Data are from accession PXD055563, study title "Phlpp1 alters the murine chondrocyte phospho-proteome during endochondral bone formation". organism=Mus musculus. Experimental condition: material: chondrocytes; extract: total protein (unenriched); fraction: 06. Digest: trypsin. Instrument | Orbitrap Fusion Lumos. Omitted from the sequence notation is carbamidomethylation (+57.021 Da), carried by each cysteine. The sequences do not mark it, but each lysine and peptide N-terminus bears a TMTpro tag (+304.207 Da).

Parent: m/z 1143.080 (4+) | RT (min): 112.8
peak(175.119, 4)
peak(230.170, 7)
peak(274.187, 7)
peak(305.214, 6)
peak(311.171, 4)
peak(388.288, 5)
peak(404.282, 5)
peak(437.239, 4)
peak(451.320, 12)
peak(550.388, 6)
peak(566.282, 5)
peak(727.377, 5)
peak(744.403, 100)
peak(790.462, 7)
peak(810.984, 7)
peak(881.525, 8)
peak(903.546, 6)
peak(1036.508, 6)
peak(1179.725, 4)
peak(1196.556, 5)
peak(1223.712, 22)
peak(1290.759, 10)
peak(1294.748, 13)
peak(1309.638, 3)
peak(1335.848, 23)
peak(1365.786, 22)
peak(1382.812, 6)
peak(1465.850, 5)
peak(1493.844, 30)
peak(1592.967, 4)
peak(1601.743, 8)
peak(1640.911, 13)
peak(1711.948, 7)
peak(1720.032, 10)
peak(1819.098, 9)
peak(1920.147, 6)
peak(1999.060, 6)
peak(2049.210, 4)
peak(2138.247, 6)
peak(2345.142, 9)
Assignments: 175.119 -> y1 +R, 274.187 -> y2 +V, 744.403 -> y6, 1196.556 -> y10, 1309.638 -> y11 +I, 2345.142 -> y20, 1223.712 -> b5, 1294.748 -> b6 +A, 1365.786 -> b7 +A, 1493.844 -> b8 +Q, 1640.911 -> b9 +F, 1711.948 -> b10 +A, 1999.060 -> b13 +TAD, 727.377 -> y6-NH3, 1465.850 -> a8, 437.239 -> EPPL internal, 566.282 -> PPLEE internal, 305.214 -> intact tag
Leading candidate: KEIEDAAQFATADPEPPLEELGYHIYSSDPPFEVR
Conf.: 0.90
Not ruled out: -
PTMs: only the fixed ones; Formula: C195[13C]14H312N44[15N]4O66; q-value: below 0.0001; Organism: Mus musculus